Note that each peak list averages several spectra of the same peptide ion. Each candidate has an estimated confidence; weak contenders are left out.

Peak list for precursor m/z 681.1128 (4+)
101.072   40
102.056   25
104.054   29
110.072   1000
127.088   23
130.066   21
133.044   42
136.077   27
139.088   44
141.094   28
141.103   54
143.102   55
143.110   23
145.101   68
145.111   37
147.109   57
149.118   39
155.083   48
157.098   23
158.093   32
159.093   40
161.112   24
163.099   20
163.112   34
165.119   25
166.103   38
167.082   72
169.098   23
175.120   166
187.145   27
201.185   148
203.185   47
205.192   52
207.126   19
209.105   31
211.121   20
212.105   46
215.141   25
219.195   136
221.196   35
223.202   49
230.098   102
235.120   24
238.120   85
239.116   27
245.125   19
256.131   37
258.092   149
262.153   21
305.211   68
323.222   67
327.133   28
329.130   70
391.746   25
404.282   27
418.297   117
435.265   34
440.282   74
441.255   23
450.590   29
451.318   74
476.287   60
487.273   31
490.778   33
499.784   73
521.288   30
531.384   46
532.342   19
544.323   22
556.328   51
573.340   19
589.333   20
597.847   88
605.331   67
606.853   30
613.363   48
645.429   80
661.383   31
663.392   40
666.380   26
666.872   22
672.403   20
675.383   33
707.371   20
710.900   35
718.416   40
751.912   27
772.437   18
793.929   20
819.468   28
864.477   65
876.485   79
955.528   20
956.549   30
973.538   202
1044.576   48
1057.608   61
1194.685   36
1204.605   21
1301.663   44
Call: (itraq8)-LLNHSELTHAPC(cam)APGTLETLSR
Chance of being right: 99%
Also possible: none close
Elemental formula: C110[13C]7H193N34[15N]O37S
Theoretical neutral mass: 2720.4223 Da
Bond coverage: 20 of 21
Source protein: Serine/threonine kinase YeaG (yeaG, P0ACY3)
Position in protein: 345-366
Residues whose order the peaks leave open: T19-L20
What each peak is: 102.056 Imm-E, 110.072 Imm-H, 127.088 int PG-CO, 133.044 Imm-C(cam), 141.103 int AP-CO, 155.083 int PG, 158.093 y1-NH3, 169.098 int AP, 175.120 y1, 187.145 int LT-CO, 209.105 int HA, 211.121 int TH-CO, 215.141 int LT, 230.098 int PC(cam)-CO, 238.120 int PGT-H2O, 239.116 int TH, 245.125 y2-NH3, 256.131 int PGT, 258.092 int PC(cam), 262.153 y2, 305.211 whole tag, 329.130 int APC(cam), 391.746 b4 2+, 418.297 b1, 435.265 b5 2+, 450.590 b9 3+, 476.287 y4, 487.273 y9 2+, 490.778 b6-H2O 2+, 499.784 b6 2+, 531.384 b2, 556.328 b7 2+, 597.847 b8-H2O 2+, 605.331 y5, 606.853 b8 2+, 645.429 b3, 666.380 b9-H2O 2+, 666.872 b9-NH3 2+, 675.383 b9 2+, 710.900 b10 2+, 718.416 y6, 819.468 y7, 876.485 y8, 955.528 y9-H2O, 973.538 y9, 1044.576 y10, 1194.685 b8-H2O, 1204.605 y11, 1301.663 y12

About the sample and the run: The analysed material came from Escherichia coli. The experiment used HCD for fragmentation.